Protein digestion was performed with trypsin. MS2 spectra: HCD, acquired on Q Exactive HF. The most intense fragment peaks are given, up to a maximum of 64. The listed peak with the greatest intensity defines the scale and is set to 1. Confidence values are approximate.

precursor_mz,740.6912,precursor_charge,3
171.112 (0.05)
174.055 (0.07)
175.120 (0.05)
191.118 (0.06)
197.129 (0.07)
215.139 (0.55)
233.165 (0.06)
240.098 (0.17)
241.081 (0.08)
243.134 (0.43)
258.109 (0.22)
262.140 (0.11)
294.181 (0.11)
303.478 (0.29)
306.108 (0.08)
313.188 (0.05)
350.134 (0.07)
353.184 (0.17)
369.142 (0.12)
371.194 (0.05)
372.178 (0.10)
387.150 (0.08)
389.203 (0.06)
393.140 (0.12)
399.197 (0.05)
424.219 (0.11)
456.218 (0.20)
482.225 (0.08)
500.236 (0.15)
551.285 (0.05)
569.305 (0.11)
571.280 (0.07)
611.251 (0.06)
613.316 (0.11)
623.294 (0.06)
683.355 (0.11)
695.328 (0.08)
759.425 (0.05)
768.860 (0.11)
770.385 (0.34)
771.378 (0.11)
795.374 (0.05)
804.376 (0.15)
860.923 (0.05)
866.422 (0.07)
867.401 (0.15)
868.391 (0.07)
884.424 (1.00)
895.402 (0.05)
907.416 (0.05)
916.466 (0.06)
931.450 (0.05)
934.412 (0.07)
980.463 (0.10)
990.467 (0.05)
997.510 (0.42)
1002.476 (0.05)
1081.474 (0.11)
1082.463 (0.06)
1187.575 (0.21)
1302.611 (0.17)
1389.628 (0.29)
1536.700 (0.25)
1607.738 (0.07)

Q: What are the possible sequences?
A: LEEQLAFSDW[Trp->Kynurenin]INSNLGHDK, probability 0.90

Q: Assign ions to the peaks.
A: 884.424 (y8); 215.139 (a2); 243.134 (b2); 997.510 (y9); 770.385 (y7); 1389.628 (y12); 1536.700 (y13); 258.109 (internal EQ); 1187.575 (y10); 456.218 (y4); 1302.611 (y11); 353.184 (internal EQL-H2O); 240.098 (internal EQ-H2O); 867.401 (y8-NH3); 500.236 (b4); 804.376 (y14(2+)); 393.140 (internal SDW[Trp->Kynurenin]); 369.142 (internal EEQ-H2O); 262.140 (y2); 768.860 (y13(2+)); 613.316 (b5); 683.355 (y6); 569.305 (y5); 372.178 (b3); 980.463 (y9-NH3); 387.150 (internal EEQ); 695.328 (y12(2+)); 306.108 (internal DW[Trp->Kynurenin]); 482.225 (b4-H2O); 350.134 (internal FSD); 1607.738 (y14); 866.422 (y8-H2O); 399.197 (y3); 371.194 (internal EQL); 860.923 (y15(2+)); 171.112 (internal LG); 551.285 (y5-H2O); 795.374 (y14-H2O(2+)); 313.188 (internal QLA)

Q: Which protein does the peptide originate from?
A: SD23213p (Fim-RD, D0IQI3), residues 126 to 144 (shared; other genes: 2).

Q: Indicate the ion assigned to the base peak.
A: m/z 884.424 = y8; the last 8 residues (NSNLGHDK), charge 1+.

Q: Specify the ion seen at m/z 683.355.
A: The m/z 683.355 peak is y6, meaning the last 6 residues (NLGHDK), charge 1+.

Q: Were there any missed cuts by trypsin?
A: Zero missed sites.